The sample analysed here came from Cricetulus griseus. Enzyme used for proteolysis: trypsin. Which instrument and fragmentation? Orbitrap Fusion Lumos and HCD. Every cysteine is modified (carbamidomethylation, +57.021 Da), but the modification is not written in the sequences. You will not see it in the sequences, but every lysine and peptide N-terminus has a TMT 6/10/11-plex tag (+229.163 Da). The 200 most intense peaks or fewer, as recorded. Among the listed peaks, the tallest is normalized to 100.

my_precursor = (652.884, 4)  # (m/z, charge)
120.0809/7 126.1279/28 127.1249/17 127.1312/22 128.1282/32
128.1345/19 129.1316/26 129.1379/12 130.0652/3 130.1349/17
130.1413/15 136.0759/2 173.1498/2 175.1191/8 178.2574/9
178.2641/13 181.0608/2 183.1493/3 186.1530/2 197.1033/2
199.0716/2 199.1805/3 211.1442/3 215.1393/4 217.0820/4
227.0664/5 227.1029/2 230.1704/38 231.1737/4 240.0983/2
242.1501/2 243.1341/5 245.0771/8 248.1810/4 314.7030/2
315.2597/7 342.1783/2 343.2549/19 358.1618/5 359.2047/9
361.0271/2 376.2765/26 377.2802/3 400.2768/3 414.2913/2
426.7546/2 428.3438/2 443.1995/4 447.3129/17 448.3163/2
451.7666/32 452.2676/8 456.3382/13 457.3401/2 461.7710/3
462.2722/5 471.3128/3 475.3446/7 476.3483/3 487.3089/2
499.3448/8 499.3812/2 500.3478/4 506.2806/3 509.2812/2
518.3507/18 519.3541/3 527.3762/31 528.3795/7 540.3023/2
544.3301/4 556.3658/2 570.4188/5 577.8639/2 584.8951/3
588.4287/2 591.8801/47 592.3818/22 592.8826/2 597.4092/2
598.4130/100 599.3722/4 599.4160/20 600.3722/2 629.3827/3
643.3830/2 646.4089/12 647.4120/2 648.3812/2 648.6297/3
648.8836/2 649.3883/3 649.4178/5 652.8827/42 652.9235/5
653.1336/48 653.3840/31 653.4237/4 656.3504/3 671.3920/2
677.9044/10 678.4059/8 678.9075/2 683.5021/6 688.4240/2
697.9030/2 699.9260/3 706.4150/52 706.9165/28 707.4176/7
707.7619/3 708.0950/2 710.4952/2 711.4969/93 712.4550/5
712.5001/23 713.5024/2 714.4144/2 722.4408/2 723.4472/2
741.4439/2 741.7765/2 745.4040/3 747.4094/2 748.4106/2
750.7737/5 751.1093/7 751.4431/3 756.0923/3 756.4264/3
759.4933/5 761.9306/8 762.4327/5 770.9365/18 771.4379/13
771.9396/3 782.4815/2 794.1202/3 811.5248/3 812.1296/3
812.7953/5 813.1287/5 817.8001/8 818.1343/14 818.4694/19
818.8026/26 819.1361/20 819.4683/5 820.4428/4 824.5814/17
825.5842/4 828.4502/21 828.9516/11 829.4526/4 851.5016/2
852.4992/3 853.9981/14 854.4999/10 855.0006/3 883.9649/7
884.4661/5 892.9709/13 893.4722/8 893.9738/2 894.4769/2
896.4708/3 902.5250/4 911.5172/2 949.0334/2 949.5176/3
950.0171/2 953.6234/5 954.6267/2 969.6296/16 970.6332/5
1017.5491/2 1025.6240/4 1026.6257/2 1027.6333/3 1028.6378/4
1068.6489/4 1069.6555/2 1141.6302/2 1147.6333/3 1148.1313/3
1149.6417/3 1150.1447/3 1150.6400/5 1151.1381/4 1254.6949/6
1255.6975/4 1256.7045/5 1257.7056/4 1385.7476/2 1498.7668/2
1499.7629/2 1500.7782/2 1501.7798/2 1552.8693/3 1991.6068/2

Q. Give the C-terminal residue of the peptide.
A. K = lysine.

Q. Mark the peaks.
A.
126.1279 → reporter
127.1249 → reporter
127.1312 → reporter
128.1282 → reporter
128.1345 → reporter
129.1316 → reporter
129.1379 → reporter
130.1349 → reporter
130.1413 → reporter
183.1493 → int(PL-28)
211.1442 → int(PL)
215.1393 → int(LE-28)
217.0820 → int(ED-28)
227.0664 → int(ED-18)
230.1704 → cleaved tag
231.1737 → cleaved tag iso1
242.1501 → int(LQ)
243.1341 → int(LE)
245.0771 → int(ED)
315.2597 → a1
343.2549 → b1
358.1618 → int(LED)
376.2765 → y1
377.2802 → y1 iso1
428.3438 → a2
447.3129 → y2
448.3163 → y2 iso1
456.3382 → b2
457.3401 → b2 iso1
499.3812 → a3
518.3507 → y3
519.3541 → y3 iso1
527.3762 → b3
528.3795 → b3 iso1
570.4188 → a4
591.8801 → y9^2
592.3818 → y9^2 iso1
592.8826 → y9^2 iso2
598.4130 → b4
599.4160 → b4 iso1
629.3827 → y4-17
646.4089 → y4
647.4120 → y4 iso1
648.3812 → precursor-18^4
648.6297 → precursor-17^4
648.8836 → precursor-17^4 iso1
649.3883 → y10^2
652.8827 → precursor^4
653.1336 → precursor^4 iso1
653.3840 → precursor^4 iso2
677.9044 → y11^2
678.4059 → y11^2 iso1
678.9075 → y11^2 iso2
683.5021 → a5
697.9030 → y12-17^2
706.4150 → y12^2
706.9165 → y12^2 iso1
707.4176 → y12^2 iso2
711.4969 → b5
712.5001 → b5 iso1
713.5024 → b5 iso2
756.0923 → y20^3
756.4264 → y20^3 iso1
759.4933 → y5
761.9306 → y13-18^2
762.4327 → y13-18^2 iso1
770.9365 → y13^2
771.4379 → y13^2 iso1
771.9396 → y13^2 iso2
820.4428 → b14^2
824.5814 → b6
825.5842 → b6 iso1
828.4502 → y14^2
828.9516 → y14^2 iso1
829.4526 → y14^2 iso2
883.9649 → y15-18^2
884.4661 → y15-18^2 iso1
892.9709 → y15^2
893.4722 → y15^2 iso1
893.9738 → y15^2 iso2
894.4769 → y15^2 iso3
949.5176 → y16^2
950.0171 → y16^2 iso1
953.6234 → b7
954.6267 → b7 iso1
969.6296 → y7
970.6332 → y7 iso1
1068.6489 → b8
1069.6555 → b8 iso1

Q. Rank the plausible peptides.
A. LLAALLEDEGGN[+0.9840]GRPLLQAAK
ID confidence: 99%

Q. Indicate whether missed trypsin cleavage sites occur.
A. Count: 0.

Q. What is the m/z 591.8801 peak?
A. The peak at m/z 591.8801 belongs to y9^2, i.e. the last 9 residues (GRPLLQAAK), charge 2+.